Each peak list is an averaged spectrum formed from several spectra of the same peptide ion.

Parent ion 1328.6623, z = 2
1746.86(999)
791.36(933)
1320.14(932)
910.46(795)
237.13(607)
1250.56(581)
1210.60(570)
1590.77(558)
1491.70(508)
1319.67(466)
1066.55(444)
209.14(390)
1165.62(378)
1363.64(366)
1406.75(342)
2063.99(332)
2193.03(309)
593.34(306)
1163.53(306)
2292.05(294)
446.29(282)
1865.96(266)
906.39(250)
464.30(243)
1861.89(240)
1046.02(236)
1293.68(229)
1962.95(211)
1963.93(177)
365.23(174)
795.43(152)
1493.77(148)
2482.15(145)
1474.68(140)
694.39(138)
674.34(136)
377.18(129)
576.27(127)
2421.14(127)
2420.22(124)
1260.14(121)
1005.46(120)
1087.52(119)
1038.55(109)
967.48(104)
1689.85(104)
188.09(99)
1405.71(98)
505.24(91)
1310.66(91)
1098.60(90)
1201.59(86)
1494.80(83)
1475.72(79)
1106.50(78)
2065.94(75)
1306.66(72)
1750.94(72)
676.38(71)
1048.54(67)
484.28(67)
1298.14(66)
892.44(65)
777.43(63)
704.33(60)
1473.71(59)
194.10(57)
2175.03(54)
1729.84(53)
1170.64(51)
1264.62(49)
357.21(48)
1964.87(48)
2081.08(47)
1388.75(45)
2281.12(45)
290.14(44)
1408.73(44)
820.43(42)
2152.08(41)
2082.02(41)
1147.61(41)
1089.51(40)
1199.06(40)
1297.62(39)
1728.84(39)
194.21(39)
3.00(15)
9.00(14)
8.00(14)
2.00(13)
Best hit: HVKVETTDGVVQLSGTVDSQAQSDR (prob. 99%)
Share of listed intensity explained: 84% | Cleavages seen: 23 of 24
Annotated peaks: y17 (1746.86), y7 (791.36), precursor-NH3++ (1320.14), b8 (910.46), b2 (237.13), y12 (1250.56), y23++ (1210.60), y15 (1590.77), y14 (1491.70), precursor-H2O++ (1319.67), b10 (1066.55), a2 (209.14), b11 (1165.62), y13 (1363.64), b13 (1406.75), y20 (2063.99), y21 (2193.03), b5 (593.34), y11 (1163.53), b4-H2O (446.29), b18 (1865.96), y8 (906.39), b4 (464.30), y18 (1861.89), b12 (1293.68), y19 (1962.95), y19 isotope (1963.93), b3 (365.23), b7 (795.43), y14-NH3 (1474.68), b6 (694.39), y3 (377.18), y5 (576.27), y24++ (1260.14), y9 (1005.46), a10 (1038.55), b9 (967.48), y16 (1689.85), y4 (505.24), y23-H2O++ (1201.59), y10 (1106.50), b17 (1750.94), b6-H2O (676.38), b10-H2O (1048.54), b8-H2O (892.44), b7-H2O (777.43), y6 (704.33), y14-H2O (1473.71), y21-H2O (2175.03), y17-NH3 (1729.84), internal-KVE (357.21), b13-H2O (1388.75), y2 (290.14), b21 (2152.08), b11-H2O (1147.61), y17-H2O (1728.84)

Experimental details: Sample: Escherichia coli. Ion dissociation was performed by HCD.